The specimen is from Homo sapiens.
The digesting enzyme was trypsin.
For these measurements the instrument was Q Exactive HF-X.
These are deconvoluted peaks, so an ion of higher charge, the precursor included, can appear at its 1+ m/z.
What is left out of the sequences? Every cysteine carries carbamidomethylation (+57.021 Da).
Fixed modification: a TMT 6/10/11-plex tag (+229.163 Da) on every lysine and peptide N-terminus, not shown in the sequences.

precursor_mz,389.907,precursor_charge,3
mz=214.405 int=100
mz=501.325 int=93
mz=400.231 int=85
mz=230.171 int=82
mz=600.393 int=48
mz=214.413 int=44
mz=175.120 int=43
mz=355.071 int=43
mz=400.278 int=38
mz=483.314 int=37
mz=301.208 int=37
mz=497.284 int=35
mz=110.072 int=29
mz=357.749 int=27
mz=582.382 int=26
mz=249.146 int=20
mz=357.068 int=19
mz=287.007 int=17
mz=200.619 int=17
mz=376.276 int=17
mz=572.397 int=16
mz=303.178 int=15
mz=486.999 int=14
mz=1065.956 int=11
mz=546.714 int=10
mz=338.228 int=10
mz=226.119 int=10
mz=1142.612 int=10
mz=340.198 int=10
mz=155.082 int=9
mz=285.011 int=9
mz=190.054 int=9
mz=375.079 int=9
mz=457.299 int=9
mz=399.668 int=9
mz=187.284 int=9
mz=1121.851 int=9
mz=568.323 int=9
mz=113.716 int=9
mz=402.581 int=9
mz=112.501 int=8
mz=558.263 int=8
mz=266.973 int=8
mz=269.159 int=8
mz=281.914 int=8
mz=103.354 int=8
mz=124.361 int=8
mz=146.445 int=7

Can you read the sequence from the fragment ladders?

The precursor at m/z 389.907, charge 3+, has a neutral mass of 1166.699 Da.

Stepping through the y ions from the C-terminus, beginning from water plus a proton (19.018):
y1 175.120: +156.102 = R
y 303.178: +128.058 = a gap consistent with Q, or A + G
y 400.231: +97.053 = P
y 497.284: +97.053 = P
y 568.323: +71.039 = A
From the last y ion to the whole peptide (MH+): 599.38 = residues left unassigned

b ladder as read from the N-terminus, with a proton (1.007) as the base:
b1 301.208: +300.201 = A with the terminal +229.16
b2 400.278: +99.070 = V
b3 501.325: +101.047 = T
b4 600.393: +99.068 = V

Sequence with mass gaps: AVTVAPP{128.058}R.

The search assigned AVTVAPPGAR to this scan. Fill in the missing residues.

GA weighs 128.059, for the gap of 128.058.
Whole peptide: calculated 1166.697 Da, measured 1166.699.

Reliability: 99%
Annotated peaks: internal-PG at 155.082 | y1 at 175.120 | y4^2 at 200.619 | internal-PGA at 226.119 | tag ion at 230.171 | y5^2 at 249.146 | b1 at 301.208 | y3 at 303.178 | y4 at 400.231 | b2 at 400.278 | b3-18 at 483.314 | y5 at 497.284 | b3 at 501.325 | y6 at 568.323 | a4 at 572.397 | b4-18 at 582.382 | b4 at 600.393